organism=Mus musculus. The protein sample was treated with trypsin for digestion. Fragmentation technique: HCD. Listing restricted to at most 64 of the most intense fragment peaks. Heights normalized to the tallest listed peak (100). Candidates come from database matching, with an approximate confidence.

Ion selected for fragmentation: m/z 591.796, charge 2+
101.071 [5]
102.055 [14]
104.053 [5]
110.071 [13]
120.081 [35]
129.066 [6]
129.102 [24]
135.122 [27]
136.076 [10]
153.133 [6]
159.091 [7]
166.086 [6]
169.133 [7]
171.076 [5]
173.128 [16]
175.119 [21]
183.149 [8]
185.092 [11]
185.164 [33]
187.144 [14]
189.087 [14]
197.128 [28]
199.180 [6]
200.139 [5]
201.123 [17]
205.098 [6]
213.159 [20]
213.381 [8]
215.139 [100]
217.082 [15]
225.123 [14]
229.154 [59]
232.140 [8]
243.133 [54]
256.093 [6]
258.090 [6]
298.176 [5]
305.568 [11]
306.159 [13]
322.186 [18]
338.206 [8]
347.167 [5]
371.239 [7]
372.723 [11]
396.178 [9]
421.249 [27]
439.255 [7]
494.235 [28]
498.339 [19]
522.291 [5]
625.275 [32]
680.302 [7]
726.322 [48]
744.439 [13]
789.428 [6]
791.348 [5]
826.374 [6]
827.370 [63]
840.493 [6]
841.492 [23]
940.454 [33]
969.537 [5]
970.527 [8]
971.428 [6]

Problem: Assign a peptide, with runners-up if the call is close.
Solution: ELLTTMGDRF (confident, 99%)

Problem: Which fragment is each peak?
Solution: 102.06 is a1; 104.05 is imm(M); 120.08 is imm(F); 166.09 is y1; 215.14 is a2; 225.12 is b2-H2O; 243.13 is b2; 322.19 is y2; 338.21 is b3-H2O; 439.26 is b4-H2O; 494.24 is y4; 625.28 is y5; 726.32 is y6; 827.37 is y7; 940.45 is y8